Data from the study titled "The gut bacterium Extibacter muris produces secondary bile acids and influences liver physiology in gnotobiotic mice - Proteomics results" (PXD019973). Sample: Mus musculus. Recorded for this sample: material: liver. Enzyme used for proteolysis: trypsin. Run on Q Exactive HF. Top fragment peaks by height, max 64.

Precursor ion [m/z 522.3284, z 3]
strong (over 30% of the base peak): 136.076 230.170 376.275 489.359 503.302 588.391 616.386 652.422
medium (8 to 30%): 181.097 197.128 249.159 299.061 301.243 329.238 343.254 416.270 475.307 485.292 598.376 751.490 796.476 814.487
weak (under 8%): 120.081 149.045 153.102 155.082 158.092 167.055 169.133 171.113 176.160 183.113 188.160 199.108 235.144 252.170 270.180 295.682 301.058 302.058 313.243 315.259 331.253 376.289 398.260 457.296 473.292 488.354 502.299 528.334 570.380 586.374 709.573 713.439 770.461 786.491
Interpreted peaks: y1 +K(tmt) (376.275); y2 +L (489.359); y3 +Y (652.422); y4 +V (751.490); b1 +(tmt)-V (329.238); b2 +S (416.270); b3 +S (503.302); b4 +L (616.386); b5 +P (713.439); b6 +T (814.487); b2-H2O (398.260); b3-H2O (485.292); b4-H2O (598.376); b6-H2O (796.476); a1 (301.243); a4 (588.391); a6 (786.491); PT-CO internal (171.113); PT-H2O internal (181.097); PT internal (199.108); imm(Y) (136.076); cleaved tag (230.170)
Suggested sequence: (tmt)-VSSLPTVYLK(tmt)
Estimated probability: 99%
Calculated mass: 1563.9642 Da
Intensity explained: 82%
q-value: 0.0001
Neutral mass: 1563.963 Da
Stretches of unproven order: none